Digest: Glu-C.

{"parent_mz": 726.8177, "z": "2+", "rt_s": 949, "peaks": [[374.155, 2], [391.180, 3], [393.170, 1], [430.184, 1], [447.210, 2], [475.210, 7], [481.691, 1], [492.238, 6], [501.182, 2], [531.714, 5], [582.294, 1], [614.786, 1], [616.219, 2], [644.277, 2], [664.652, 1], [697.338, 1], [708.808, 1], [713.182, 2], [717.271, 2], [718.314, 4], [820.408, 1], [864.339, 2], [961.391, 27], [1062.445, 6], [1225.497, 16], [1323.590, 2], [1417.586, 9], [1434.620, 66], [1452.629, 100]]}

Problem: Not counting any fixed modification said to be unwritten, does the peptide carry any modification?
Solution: None.

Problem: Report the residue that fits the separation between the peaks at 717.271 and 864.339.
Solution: Gap: 147.068 | Match: phenylalanine (F) | Residue mass: 147.068

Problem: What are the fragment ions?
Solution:
  616.219 y5
  717.271 y6
  864.339 y7
  961.391 y8
  1062.445 y9
  531.714 y9++
  1225.497 y10
  492.238 b4
  475.210 b4-NH3
  644.277 b11-H2O++
  718.314 precursor-NH3++
  1452.629 precursor

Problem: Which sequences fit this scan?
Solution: QVYTPFTDDTHE (prob. 99%)

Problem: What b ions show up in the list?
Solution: b4.

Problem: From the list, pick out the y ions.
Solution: y5, y6, y7, y8, y9 and y10.

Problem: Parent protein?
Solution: Calponin-like protein OV9M (clik-1, Q23050), residues 348 to 359.